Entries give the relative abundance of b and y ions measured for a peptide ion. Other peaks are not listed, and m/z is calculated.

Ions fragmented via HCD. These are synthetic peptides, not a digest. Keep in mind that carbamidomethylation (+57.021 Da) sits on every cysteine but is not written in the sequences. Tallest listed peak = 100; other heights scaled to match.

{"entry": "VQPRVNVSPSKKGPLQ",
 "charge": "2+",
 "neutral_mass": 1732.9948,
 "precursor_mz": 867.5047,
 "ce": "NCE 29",
 "moz": [147.076, 228.134, 260.160, 357.213, 414.235, 481.288, 542.330, 580.357, 596.844, 660.891, 670.425, 689.402, 694.399, 737.928, 753.941, 793.468, 794.470, 817.970, 854.509, 880.500, 941.541, 1064.585, 1154.653, 1192.680, 1253.721, 1320.775, 1377.796, 1506.875],
 "y": [14, 12, 6, 19, 46, 4, 33, 3, 2, 31, 5, 27, 6, 6, 33, 14, 100, 4, 18, 32, 12, 8, 2, 36, 3, 56, 23, 9],
 "annotation": ["y1", "b2", "y2", "y3", "y4", "b4", "y5", "b5", "b11²⁺", "b12²⁺", "y6", "b13²⁺", "b6", "b14²⁺", "y14²⁺", "b7", "b15²⁺", "y15²⁺", "y8", "b8", "y9", "b10", "y11", "b11", "y12", "b12", "b13", "y14"]}

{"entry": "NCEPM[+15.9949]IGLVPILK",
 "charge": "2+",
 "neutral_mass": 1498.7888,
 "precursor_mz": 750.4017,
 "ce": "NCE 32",
 "moz": [147.113, 260.197, 275.081, 373.281, 404.123, 470.334, 501.176, 548.844, 569.402, 648.212, 682.486, 739.508, 761.296, 818.317, 852.592, 931.401, 999.627, 1030.470, 1096.680, 1225.722],
 "y": [8, 20, 64, 2, 35, 100, 1, 36, 13, 3, 4, 33, 2, 1, 14, 2, 3, 2, 36, 4],
 "annotation": ["y1", "y2", "b2", "y3", "b3", "y4", "b4", "y10²⁺", "y5", "b5", "y6", "y7", "b6", "b7", "y8", "b8", "y9", "b9", "y10", "y11"]}

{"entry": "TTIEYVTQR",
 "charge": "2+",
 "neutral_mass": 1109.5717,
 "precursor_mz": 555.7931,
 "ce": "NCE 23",
 "moz": [203.103, 303.178, 316.187, 404.225, 445.229, 454.745, 503.294, 505.269, 608.293, 666.357, 707.361, 795.400, 808.409, 908.484, 1009.531],
 "y": [49, 6, 8, 31, 22, 40, 35, 8, 7, 82, 4, 100, 1, 72, 3],
 "annotation": ["b2", "y2", "b3", "y3", "b4", "y7²⁺", "y4", "y8²⁺", "b5", "y5", "b6", "y6", "b7", "y7", "y8"]}

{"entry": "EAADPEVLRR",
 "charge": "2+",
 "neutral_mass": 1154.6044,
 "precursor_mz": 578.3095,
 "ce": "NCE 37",
 "moz": [175.119, 201.087, 385.238, 444.304, 513.788, 543.373, 672.415, 769.468],
 "y": [13, 5, 100, 1, 2, 3, 2, 6],
 "annotation": ["y1", "b2", "y6²⁺", "y3", "y9²⁺", "y4", "y5", "y6"]}

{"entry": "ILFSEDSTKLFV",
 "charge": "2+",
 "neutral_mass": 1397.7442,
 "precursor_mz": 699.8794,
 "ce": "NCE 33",
 "moz": [118.086, 227.175, 265.155, 374.244, 461.276, 506.334, 607.381, 694.413, 705.345, 809.440, 893.425, 938.483, 1021.520, 1025.515, 1134.604, 1172.583, 1285.667],
 "y": [8, 100, 29, 10, 3, 13, 7, 11, 5, 15, 3, 12, 19, 34, 22, 36, 7],
 "annotation": ["y1", "b2", "y2", "b3", "b4", "y4", "y5", "y6", "b6", "y7", "b8", "y8", "b9", "y9", "b10", "y10", "y11"]}

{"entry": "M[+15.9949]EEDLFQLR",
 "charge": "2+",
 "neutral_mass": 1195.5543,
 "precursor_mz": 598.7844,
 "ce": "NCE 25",
 "moz": [175.119, 277.085, 288.203, 406.128, 416.262, 460.745, 521.155, 563.330, 634.239, 676.414, 781.307, 791.441, 909.366, 920.484, 1022.450, 1049.526],
 "y": [20, 58, 31, 35, 46, 1, 31, 95, 18, 36, 8, 72, 5, 100, 4, 19],
 "annotation": ["y1", "b2", "y2", "b3", "y3", "y7²⁺", "b4", "y4", "b5", "y5", "b6", "y6", "b7", "y7", "b8", "y8"]}

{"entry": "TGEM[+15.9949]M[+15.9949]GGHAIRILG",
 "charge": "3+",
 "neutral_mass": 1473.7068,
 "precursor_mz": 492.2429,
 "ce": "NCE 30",
 "moz": [159.076, 189.123, 288.119, 390.248, 417.149, 418.759, 435.154, 447.269, 452.668, 458.309, 520.787, 571.393, 594.305, 642.430, 658.826, 687.337, 779.489, 836.510, 893.532, 1040.567],
 "y": [80, 9, 14, 15, 13, 6, 3, 29, 3, 18, 44, 32, 81, 52, 44, 100, 10, 5, 18, 6],
 "annotation": ["b2", "y2", "b3", "y7²⁺", "b8²⁺", "y8²⁺", "b4", "y9²⁺", "b9²⁺", "y4", "y10²⁺", "y5", "y11²⁺", "y6", "y12²⁺", "y13²⁺", "y7", "y8", "y9", "y10"]}

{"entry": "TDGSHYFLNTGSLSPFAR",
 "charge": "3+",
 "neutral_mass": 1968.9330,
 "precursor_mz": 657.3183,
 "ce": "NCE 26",
 "moz": [175.119, 217.082, 245.642, 289.158, 361.135, 393.224, 461.209, 468.251, 490.277, 498.194, 518.230, 568.754, 577.309, 597.265, 640.781, 661.258, 690.393, 697.323, 740.839, 777.425, 808.326, 834.447, 877.436, 921.410, 935.495, 1035.453, 1049.537, 1136.501, 1193.522, 1280.554],
 "y": [5, 5, 21, 8, 1, 4, 4, 3, 86, 2, 10, 13, 100, 5, 10, 5, 35, 2, 4, 33, 13, 48, 1, 20, 12, 24, 3, 5, 5, 10],
 "annotation": ["y1", "b2", "y4²⁺", "y5²⁺", "b4", "y3", "b8²⁺", "y9²⁺", "y4", "b5", "b9²⁺", "b10²⁺", "y5", "b11²⁺", "b12²⁺", "b6", "y6", "b13²⁺", "b14²⁺", "y7", "b7", "y8", "y16²⁺", "b8", "y9", "b9", "y10", "b10", "b11", "b12"]}

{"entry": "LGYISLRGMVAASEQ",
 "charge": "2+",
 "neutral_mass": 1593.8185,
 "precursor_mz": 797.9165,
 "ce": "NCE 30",
 "moz": [147.076, 171.113, 276.119, 334.176, 363.151, 434.188, 496.273, 505.225, 545.807, 581.326, 604.294, 647.376, 724.882, 803.477, 860.499, 948.457, 991.539, 1061.541, 1090.608, 1148.573, 1161.645, 1232.682, 1261.657, 1319.714, 1448.757],
 "y": [100, 3, 15, 20, 18, 8, 2, 8, 7, 3, 2, 1, 2, 8, 2, 5, 16, 4, 28, 18, 25, 37, 4, 18, 25],
 "annotation": ["y1", "b2", "y2", "b3", "y3", "y4", "b9²⁺", "y5", "b10²⁺", "b11²⁺", "y6", "b6", "b14²⁺", "b7", "b8", "y9", "b9", "y10", "b10", "y11", "b11", "b12", "y12", "b13", "b14"]}

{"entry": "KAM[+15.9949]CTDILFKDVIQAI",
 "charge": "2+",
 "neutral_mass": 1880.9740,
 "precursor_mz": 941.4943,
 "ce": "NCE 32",
 "moz": [132.102, 200.139, 331.198, 347.175, 444.282, 507.205, 608.253, 670.323, 719.857, 723.280, 776.399, 786.472, 836.364, 840.428, 875.947, 933.540, 949.448, 1096.517, 1224.612, 1438.707],
 "y": [20, 6, 24, 7, 7, 6, 7, 100, 47, 28, 20, 12, 34, 15, 23, 11, 56, 45, 6, 7],
 "annotation": ["y1", "b2", "y3", "b3", "y4", "b4", "b5", "b11²⁺", "b12²⁺", "b6", "b13²⁺", "y7", "b7", "b14²⁺", "b15²⁺", "y8", "b8", "b9", "b10", "b12"]}